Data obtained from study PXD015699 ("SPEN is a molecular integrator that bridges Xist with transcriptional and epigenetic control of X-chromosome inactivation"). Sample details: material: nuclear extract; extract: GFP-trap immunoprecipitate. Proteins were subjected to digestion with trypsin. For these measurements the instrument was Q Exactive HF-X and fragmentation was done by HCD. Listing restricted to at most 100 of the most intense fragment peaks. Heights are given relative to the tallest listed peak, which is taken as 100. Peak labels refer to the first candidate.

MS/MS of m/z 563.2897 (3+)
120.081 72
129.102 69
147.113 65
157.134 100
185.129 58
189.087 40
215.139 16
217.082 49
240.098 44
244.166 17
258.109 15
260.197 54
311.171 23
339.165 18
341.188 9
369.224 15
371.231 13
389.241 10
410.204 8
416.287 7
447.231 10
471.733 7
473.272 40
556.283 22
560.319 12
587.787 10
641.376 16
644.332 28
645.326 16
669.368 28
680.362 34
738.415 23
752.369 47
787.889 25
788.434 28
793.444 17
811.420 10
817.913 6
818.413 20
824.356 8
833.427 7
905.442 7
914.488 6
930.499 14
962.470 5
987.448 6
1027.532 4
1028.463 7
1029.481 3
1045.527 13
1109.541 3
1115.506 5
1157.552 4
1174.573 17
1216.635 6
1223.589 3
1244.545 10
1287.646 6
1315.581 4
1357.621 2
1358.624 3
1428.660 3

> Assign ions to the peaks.
147.11 (y1 +K); 260.20 (y2 +L); 389.24 (y3 +E); 680.36 (y5 +YQ); 793.44 (y6 +I); 930.50 (y7 +H); 1045.53 (y8 +D); 1174.57 (y9 +E); 587.79 (y9++); 1287.65 (y10 +I); 644.33 (y10++); 752.37 (y12++ +SE); 787.89 (y13++ +A); 185.13 (b2 +LA); 1428.66 (b12); 129.10 (y1-H2O); 371.23 (y3-H2O); 1157.55 (y9-NH3); 157.13 (a2); 244.17 (a3); 189.09 (SE-CO internal); 217.08 (SE internal); 240.10 (QE-H2O internal); 258.11 (QE internal)

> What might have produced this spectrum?
- LASEIEDHIYQELK [0.99]

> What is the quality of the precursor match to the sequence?
The theoretical value, m/z 563.2894, yields a relative error of +0.5 ppm.